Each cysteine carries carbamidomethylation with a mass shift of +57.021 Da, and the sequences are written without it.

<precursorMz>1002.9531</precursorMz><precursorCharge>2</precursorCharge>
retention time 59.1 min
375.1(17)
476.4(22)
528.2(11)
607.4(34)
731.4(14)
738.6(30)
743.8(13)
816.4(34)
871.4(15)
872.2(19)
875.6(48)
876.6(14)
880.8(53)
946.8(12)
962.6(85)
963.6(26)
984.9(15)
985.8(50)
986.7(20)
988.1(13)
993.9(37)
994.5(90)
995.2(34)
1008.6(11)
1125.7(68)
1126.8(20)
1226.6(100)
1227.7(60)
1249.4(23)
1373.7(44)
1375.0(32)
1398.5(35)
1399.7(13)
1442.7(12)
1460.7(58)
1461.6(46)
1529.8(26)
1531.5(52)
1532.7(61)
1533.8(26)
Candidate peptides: {"N(+0.98)MQVASFTYSHMMSLTR": 0.45, "NMQ(+0.98)VASFTYSHMMSLTR": 0.45}
These differ only in where the modification sits.
Neutral mass: 2003.892 Da
Peak labels (best match): 1226.6 (y10), 962.6 (y8), 1125.7 (y9), 1227.7 (y10+i), 1460.7 (y12), 875.6 (y7), 1461.6 (y12+i), 1373.7 (y11), 993.9 (precursor-H2O^2), 1398.5 (b12), 607.4 (y5), 816.4 (y14^2), 738.6 (y6), 963.6 (y8+i), 1529.8 (b13), 476.4 (y4), 1126.8 (y9+i), 375.1 (b3), 876.6 (y7+i), 1442.7 (y12-H2O), 528.2 (b5-NH3)

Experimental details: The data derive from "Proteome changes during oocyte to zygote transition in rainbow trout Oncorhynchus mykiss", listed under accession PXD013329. The analysed material came from Oncorhynchus mykiss. Eggs bead-pulverized in 1% SDS; 100 µg protein run briefly into SDS-PAGE, lanes cut, reduced, alkylated, trypsin in-gel digested; nanoLC C18 60 min gradient, Orbitrap top-4 data-dependent acquisition. Recorded for this sample: material: egg; extract: 1% SDS lysate, in-gel trypsin digest. Enzyme: trypsin. The measurements used LTQ Orbitrap Elite as the mass spectrometer and CID for fragmentation. Fragment masses are of low resolution, good to about 0.5 m/z.